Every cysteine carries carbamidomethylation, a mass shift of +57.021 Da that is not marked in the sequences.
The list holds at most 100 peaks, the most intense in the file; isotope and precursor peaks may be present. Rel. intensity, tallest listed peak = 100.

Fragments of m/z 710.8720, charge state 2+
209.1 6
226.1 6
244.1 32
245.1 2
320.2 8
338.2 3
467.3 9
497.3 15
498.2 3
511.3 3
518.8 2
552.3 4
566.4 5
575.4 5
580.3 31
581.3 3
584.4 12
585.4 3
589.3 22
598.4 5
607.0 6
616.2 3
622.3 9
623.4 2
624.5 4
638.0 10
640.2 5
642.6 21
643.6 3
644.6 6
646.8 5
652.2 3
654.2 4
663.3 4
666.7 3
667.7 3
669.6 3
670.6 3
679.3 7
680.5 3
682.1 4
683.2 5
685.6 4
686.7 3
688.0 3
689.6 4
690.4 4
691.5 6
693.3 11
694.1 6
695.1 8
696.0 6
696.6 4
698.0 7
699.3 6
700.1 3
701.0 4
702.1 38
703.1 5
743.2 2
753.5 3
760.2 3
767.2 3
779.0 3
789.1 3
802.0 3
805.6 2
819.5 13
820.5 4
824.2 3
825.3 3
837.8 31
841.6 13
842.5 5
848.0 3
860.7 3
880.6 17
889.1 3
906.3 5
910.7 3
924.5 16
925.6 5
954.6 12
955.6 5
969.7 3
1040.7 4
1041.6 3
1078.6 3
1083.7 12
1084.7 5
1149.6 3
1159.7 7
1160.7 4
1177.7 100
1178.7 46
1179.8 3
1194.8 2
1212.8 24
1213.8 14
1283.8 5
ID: HAEELKESPGVPK
ID confidence: 99%
Modifications: none | Theoretical neutral mass: 1419.7358 Da | Precursor error: -4.5 ppm | Cleavages seen: 10 of 12 | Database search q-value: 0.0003 | Protein: Biotin carboxylase (CHLRE_08g359350v5, A0A2K3DGE7) | Location: 485-497 | Precursor neutral mass: 1419.729 Da
Ions assigned: 209.1: b2, 244.1: y2, 320.2: b3-H2O, 338.2: b3, 467.3: b4, 497.3: y5, 498.2: y5 isotope, 552.3: a5, 566.4: y6-H2O, 580.3: b5, 581.3: b5 isotope, 584.4: y6, 585.4: y6 isotope, 589.3: b11^2+, 638.0: b12^2+, 642.6: y12^2+, 702.1: precursor-H2O^2+, 819.5: b7-H2O, 841.6: y8, 842.5: y8 isotope, 924.5: b8, 925.6: b8 isotope, 954.6: y9, 955.6: y9 isotope, 1078.6: b10, 1083.7: y10, 1084.7: y10 isotope, 1149.6: a11, 1159.7: b11-H2O, 1177.7: b11, 1178.7: b11 isotope, 1194.8: y11-H2O, 1212.8: y11, 1213.8: y11 isotope, 1283.8: y12

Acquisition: Source species: Chlamydomonas reinhardtii. Conditions of this sample: run type: fraction series; strain: UTEX 2337 (cell wall-less); material: whole cells; extract: nuclear extract (CelLytic PN kit); method: size exclusion fractionation (BioSep-SEC-s4000), Orbitrap Fusion; fraction: 34. Protease: trypsin. Fragments were measured at unit resolution, so match them within 0.5 m/z.